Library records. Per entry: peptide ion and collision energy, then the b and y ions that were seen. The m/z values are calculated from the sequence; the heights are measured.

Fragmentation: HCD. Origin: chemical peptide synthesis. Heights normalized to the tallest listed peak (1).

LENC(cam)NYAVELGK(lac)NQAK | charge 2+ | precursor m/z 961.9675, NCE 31
m/z 147.113 h 0.12 assignment y1
m/z 218.150 h 0.16 assignment y2
m/z 243.134 h 0.43 assignment b2
m/z 346.208 h 0.14 assignment y3
m/z 357.177 h 0.23 assignment b3
m/z 460.251 h 0.56 assignment y4
m/z 517.208 h 0.07 assignment b4
m/z 529.796 h 0.01 assignment y9++
m/z 660.367 h 0.17 assignment y5
m/z 703.867 h 0.01 assignment y12++
m/z 717.389 h 1.00 assignment y6
m/z 732.345 h 0.01 assignment b12++
m/z 783.883 h 0.01 assignment y13++
m/z 789.367 h 0.01 assignment b13++
m/z 830.473 h 0.58 assignment y7
m/z 840.904 h 0.01 assignment y14++
m/z 959.516 h 0.83 assignment y8
m/z 964.419 h 0.01 assignment b8
m/z 1058.584 h 0.66 assignment y9
m/z 1129.621 h 0.73 assignment y10
m/z 1263.567 h 0.01 assignment b11
m/z 1292.684 h 0.24 assignment y11
m/z 1406.727 h 0.15 assignment y12

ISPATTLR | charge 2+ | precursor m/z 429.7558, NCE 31
m/z 175.119 h 0.12 assignment y1
m/z 201.123 h 0.26 assignment b2
m/z 288.203 h 0.03 assignment y2
m/z 298.176 h 0.01 assignment b3
m/z 329.698 h 1.00 assignment y6++
m/z 373.214 h 0.08 assignment y7++
m/z 389.251 h 0.05 assignment y3
m/z 470.261 h 0.01 assignment b5
m/z 490.298 h 0.35 assignment y4
m/z 561.336 h 0.38 assignment y5
m/z 571.309 h 0.01 assignment b6
m/z 658.388 h 0.72 assignment y6
m/z 745.420 h 0.14 assignment y7

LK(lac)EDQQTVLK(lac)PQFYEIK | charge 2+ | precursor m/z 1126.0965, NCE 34
m/z 147.113 h 0.17 assignment y1
m/z 260.197 h 0.11 assignment y2
m/z 314.207 h 0.41 assignment b2
m/z 443.250 h 0.11 assignment b3
m/z 552.303 h 0.14 assignment y4
m/z 558.277 h 0.09 assignment b4
m/z 699.371 h 0.14 assignment y5
m/z 814.394 h 0.06 assignment b6
m/z 924.483 h 1.00 assignment y7
m/z 1124.599 h 0.23 assignment y8
m/z 1237.683 h 0.18 assignment y9
m/z 1437.799 h 0.14 assignment y11

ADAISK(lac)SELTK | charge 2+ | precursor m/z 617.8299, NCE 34
m/z 147.113 h 0.41 assignment y1
m/z 187.071 h 0.25 assignment b2
m/z 248.160 h 0.09 assignment y2
m/z 258.108 h 0.45 assignment b3
m/z 289.163 h 0.01 assignment y5++
m/z 361.245 h 0.08 assignment y3
m/z 371.193 h 0.02 assignment b4
m/z 432.737 h 0.05 assignment y7++
m/z 489.279 h 0.03 assignment y8++
m/z 490.287 h 0.04 assignment y4
m/z 577.319 h 0.22 assignment y5
m/z 777.435 h 0.16 assignment y6
m/z 864.467 h 1.00 assignment y7
m/z 977.551 h 0.19 assignment y8
m/z 1048.589 h 0.09 assignment y9
m/z 1163.615 h 0.01 assignment y10

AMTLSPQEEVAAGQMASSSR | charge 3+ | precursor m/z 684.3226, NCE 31
m/z 175.119 h 0.22 assignment y1
m/z 203.085 h 0.44 assignment b2
m/z 262.151 h 0.10 assignment y2
m/z 304.133 h 0.40 assignment b3
m/z 319.650 h 0.02 assignment y6++
m/z 349.183 h 0.13 assignment y3
m/z 383.679 h 0.07 assignment y7++
m/z 412.190 h 0.04 assignment y8++
m/z 417.217 h 0.08 assignment b4
m/z 436.215 h 0.56 assignment y4
m/z 447.709 h 0.01 assignment y9++
m/z 483.227 h 0.05 assignment y10++
m/z 504.249 h 0.15 assignment b5
m/z 507.252 h 0.90 assignment y5
m/z 597.283 h 0.06 assignment y12++
m/z 601.301 h 0.02 assignment b6
m/z 638.293 h 0.80 assignment y6
m/z 766.351 h 0.37 assignment y7
m/z 774.360 h 0.19 assignment y15++
m/z 817.876 h 0.07 assignment y16++
m/z 823.373 h 1.00 assignment y8
m/z 858.403 h 0.06 assignment b8
m/z 894.410 h 0.57 assignment y9
m/z 924.941 h 0.01 assignment y18++
m/z 965.447 h 0.65 assignment y10
m/z 987.445 h 0.20 assignment b9
m/z 1064.515 h 0.14 assignment y11
m/z 1086.514 h 0.08 assignment b10
m/z 1157.551 h 0.03 assignment b11
m/z 1193.558 h 0.05 assignment y12
m/z 1228.588 h 0.02 assignment b12
m/z 1285.609 h 0.01 assignment b13
m/z 1322.600 h 0.08 assignment y13
m/z 1413.668 h 0.02 assignment b14
m/z 1450.659 h 0.02 assignment y14